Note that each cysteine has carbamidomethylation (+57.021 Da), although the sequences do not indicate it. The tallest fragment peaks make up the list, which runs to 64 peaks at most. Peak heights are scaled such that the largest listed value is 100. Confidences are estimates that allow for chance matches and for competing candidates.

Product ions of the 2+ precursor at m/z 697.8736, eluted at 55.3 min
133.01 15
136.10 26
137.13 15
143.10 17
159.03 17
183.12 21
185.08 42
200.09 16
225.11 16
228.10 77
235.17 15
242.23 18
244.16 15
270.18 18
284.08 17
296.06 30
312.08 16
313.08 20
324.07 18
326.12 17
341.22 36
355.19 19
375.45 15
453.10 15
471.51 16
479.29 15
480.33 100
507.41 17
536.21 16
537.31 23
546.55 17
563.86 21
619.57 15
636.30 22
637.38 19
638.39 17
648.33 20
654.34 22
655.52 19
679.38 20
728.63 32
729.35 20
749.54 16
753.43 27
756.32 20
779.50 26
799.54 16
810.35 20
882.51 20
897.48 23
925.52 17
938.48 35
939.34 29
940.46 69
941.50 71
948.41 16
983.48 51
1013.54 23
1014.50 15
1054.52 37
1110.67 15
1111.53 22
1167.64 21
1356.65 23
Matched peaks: 270.18 is y2 | 480.33 is y4 | 753.43 is y6 | 882.51 is y7 | 983.48 is y8 | 1054.52 is y9 | 1167.64 is y10 | 228.10 is b2 | 341.22 is b3 | 897.48 is b8-18 | 200.09 is a2
Ranking:
  LNLATECLPLDK(+8.01) [very high, 99%]
PTMs: a heavy SILAC label on K12; Chemical formula: C54[13C]6H103N13[15N]2O20S; Calculated monoisotopic mass: 1393.7367 Da; Intensity explained: 27%; Backbone bonds with an ion: 7 of 11; Source protein: tRNA methyltransferase 10 homolog C (TRMT10C, Q7L0Y3); Taxon: Homo sapiens; Observed mass: 1393.733 Da; Order not shown by the fragments: L1-N2, C7-L8, P9-L10, D11-K12

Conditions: Organism: Homo sapiens. The study maps the human mitochondrial TOM complex interactome and identifies TRABD as a new interactor. In this dataset, HEK293 cells were treated with TRABD siRNA or non-targeting siRNA, SILAC labelled, and lysates were mixed to measure the effect of TRABD knockdown on the cellular proteome, in four biological replicates with a label switch. Sample conditions: strain: HEK293 Flp-In T-REx; material: whole cell lysate; medium: SILAC DMEM high glucose with 10% dialyzed FBS; time: 72 h after siRNA transfection; silac mix: TRABD siRNA versus non-targeting siRNA. Proteolysis was carried out with trypsin. Mass spectrometer Orbitrap Ascend, fragmentation HCD. Fragment masses are of low resolution, good to about 0.5 m/z.